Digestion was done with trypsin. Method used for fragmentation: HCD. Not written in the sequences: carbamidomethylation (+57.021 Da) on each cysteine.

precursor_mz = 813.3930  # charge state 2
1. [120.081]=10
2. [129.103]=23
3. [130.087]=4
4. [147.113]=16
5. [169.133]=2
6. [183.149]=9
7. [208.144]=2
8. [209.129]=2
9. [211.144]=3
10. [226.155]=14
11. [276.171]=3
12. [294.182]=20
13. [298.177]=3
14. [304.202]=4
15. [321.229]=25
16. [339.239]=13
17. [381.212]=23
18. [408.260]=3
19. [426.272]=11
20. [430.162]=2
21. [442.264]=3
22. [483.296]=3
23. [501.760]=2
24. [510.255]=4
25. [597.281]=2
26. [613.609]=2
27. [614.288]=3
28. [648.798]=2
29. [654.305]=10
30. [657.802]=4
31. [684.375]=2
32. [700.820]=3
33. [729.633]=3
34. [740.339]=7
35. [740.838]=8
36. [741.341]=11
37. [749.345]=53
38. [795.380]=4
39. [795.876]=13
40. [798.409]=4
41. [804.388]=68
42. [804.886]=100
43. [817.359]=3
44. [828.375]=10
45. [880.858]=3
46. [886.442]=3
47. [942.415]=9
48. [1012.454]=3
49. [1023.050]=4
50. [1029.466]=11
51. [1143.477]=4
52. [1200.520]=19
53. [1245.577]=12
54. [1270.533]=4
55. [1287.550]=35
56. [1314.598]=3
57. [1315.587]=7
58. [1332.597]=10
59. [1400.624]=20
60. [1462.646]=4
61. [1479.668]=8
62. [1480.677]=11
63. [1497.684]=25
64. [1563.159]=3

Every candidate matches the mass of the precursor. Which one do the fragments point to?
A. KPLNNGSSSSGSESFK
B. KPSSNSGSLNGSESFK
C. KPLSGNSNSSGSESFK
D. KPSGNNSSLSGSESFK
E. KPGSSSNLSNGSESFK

KPLSGNSNSSGSESFK, choice C. Match counts for b and y ions: 20 for A, 15 for B, 27 for C, 16 for D and 15 for E.

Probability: 99%
Annotated peaks:
147.113 y1
294.182 y2
381.212 y3
510.255 y4
597.281 y5
654.305 y6
741.341 y7
828.375 y8
942.415 y9
1029.466 y10
1143.477 y11
1200.520 y12
1287.550 y13
1400.624 y14
700.820 y14^2+
1497.684 y15
749.345 y15^2+
226.155 b2
339.239 b3
426.272 b4
483.296 b5
684.375 b7
798.409 b8
1245.577 b13
1332.597 b14
1479.668 b15
740.339 b15^2+
129.103 y1-H2O
130.087 y1-NH3
276.171 y2-H2O
1270.533 y13-NH3
1480.677 y15-NH3
740.838 y15-NH3^2+
208.144 b2-H2O
209.129 b2-NH3
321.229 b3-H2O
408.260 b4-H2O
1012.454 b11-NH3
614.288 b13-H2O^2+
1314.598 b14-H2O
1315.587 b14-NH3
657.802 b14-H2O^2+
1462.646 b15-NH3
804.388 prec-H2O^2+
804.886 prec-NH3^2+
183.149 PL-CO internal
211.144 PL internal
298.177 PLS internal
120.081 imm(F)